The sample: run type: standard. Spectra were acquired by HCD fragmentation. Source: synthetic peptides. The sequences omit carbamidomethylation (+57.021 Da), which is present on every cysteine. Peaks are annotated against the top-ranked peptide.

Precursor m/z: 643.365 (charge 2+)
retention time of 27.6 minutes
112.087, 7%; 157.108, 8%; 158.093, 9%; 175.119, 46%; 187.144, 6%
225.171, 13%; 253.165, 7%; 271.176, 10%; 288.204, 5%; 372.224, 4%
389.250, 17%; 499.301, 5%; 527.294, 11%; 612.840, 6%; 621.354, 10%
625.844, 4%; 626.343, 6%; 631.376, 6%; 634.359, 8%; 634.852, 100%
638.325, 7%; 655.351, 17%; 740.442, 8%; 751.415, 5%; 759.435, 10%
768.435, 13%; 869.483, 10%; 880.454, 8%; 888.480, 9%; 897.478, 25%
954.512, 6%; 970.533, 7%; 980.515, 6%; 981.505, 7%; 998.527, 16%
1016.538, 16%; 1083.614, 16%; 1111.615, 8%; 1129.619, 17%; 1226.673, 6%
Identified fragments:
175.119 y1 +R
288.204 y2 +L
389.250 y3 +T
631.376 y5 +LE
759.435 y6 +Q
888.480 y7 +E
1016.538 y8 +Q
1129.619 y9 +L
527.294 b4
655.351 b5 +Q
768.435 b6 +L
897.478 b7 +E
998.527 b8 +T
1111.615 b9 +L
157.108 y1-H2O
158.093 y1-NH3
271.176 y2-NH3
372.224 y3-NH3
253.165 b2-NH3
638.325 b5-NH3
751.415 b6-NH3
880.454 b7-NH3
980.515 b8-H2O
981.505 b8-NH3
499.301 a4
740.442 a6
869.483 a7
970.533 a8
1083.614 a9
634.359 precursor-H2O++
634.852 precursor-NH3++
112.087 Imm-R-NH3
Assignment: RLQEQLETLR
ID confidence: 0.99
Mods: none
Molecular formula: C54H96N18O18
Calculated mass: 1284.7150 Da
Cleavages seen: 9 of 9
Neutral mass: 1284.715 Da